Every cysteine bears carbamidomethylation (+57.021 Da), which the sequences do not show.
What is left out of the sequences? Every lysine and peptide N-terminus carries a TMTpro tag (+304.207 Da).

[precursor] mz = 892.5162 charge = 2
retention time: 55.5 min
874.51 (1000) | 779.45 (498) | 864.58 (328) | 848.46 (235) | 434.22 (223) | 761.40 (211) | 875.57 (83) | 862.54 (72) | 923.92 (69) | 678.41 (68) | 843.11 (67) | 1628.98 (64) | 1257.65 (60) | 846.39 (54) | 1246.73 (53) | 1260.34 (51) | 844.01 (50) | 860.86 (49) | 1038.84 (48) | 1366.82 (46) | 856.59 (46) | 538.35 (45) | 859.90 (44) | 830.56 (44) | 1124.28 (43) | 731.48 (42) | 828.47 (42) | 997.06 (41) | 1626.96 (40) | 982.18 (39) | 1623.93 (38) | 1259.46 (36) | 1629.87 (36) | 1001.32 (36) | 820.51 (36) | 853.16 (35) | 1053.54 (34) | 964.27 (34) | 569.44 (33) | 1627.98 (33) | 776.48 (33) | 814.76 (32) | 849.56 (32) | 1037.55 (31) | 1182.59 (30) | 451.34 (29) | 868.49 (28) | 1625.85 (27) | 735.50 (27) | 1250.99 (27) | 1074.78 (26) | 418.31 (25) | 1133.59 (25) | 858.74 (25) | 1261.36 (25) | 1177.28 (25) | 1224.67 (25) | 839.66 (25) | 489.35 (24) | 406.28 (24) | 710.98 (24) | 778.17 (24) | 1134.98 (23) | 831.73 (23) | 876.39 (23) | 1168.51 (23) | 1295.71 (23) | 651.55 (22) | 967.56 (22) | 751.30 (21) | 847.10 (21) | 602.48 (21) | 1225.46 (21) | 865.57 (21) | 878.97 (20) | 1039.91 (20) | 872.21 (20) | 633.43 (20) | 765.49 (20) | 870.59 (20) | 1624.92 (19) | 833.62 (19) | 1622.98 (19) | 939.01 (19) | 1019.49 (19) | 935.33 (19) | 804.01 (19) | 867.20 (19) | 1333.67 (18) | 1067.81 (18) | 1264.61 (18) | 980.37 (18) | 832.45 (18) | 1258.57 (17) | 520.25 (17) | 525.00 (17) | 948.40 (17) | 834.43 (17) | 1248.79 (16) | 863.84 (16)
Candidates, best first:
1. LALECQNISK | 0.90
Elemental formula: C65[13C]14H136N16[15N]4O23S
Calculated monoisotopic mass: 1783.0159 Da
Backbone bonds with an ion: 8 of 9
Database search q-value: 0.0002
From protein: BTB/POZ domain-containing protein 8 (BTBD8, Q5XKL5)
Residues: 1024-1033
Organism: Homo sapiens
Order taken from the database: C5-Q6
Identified fragments: 434.22 -> y1-NH3; 1246.73 -> b8; 1366.82 -> y9; 538.35 -> y2; 731.48 -> b4; 1053.54 -> y6; 1182.59 -> y7; 451.34 -> y1; 418.31 -> b1; 1133.59 -> b7; 489.35 -> b2; 1295.71 -> y8; 651.55 -> y3; 602.48 -> b3; 633.43 -> y3-H2O; 765.49 -> y4

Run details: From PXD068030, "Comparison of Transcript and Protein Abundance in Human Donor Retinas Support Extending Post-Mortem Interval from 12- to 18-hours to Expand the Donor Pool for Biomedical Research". The biological material was derived from Homo sapiens. Recorded for this sample: material: retina (macular punch inferior to fovea); mixed in multiplex: post-mortem interval 12 h and 18 h, 7 donors; fraction: high pH fraction 29% acetonitrile. Digestion enzyme: trypsin. Run on Orbitrap Eclipse, fragmented with CID. Fragment masses are of low resolution, good to about 0.5 m/z.